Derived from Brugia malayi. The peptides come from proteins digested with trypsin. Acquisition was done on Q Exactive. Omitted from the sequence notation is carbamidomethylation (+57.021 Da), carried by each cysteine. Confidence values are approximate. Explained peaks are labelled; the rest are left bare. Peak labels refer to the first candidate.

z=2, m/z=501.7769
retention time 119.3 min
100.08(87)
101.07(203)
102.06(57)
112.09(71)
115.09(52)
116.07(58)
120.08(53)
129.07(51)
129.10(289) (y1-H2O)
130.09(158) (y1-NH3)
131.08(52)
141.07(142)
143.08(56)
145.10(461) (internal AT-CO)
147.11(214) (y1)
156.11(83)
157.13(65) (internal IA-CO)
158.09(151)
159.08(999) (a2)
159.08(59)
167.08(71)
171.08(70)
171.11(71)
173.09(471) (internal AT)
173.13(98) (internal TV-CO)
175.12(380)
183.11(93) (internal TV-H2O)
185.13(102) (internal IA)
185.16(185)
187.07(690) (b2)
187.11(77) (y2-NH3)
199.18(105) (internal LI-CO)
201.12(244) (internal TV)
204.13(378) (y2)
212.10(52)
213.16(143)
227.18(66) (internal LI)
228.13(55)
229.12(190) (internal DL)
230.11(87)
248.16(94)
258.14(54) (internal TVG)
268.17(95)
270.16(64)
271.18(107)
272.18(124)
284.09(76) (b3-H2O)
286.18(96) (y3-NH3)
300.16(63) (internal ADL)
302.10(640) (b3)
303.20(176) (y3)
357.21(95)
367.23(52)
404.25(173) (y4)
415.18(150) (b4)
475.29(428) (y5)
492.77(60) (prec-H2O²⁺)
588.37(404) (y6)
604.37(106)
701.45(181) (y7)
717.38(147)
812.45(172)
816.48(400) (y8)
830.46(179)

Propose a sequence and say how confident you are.
1) DADLIATVGK	very strong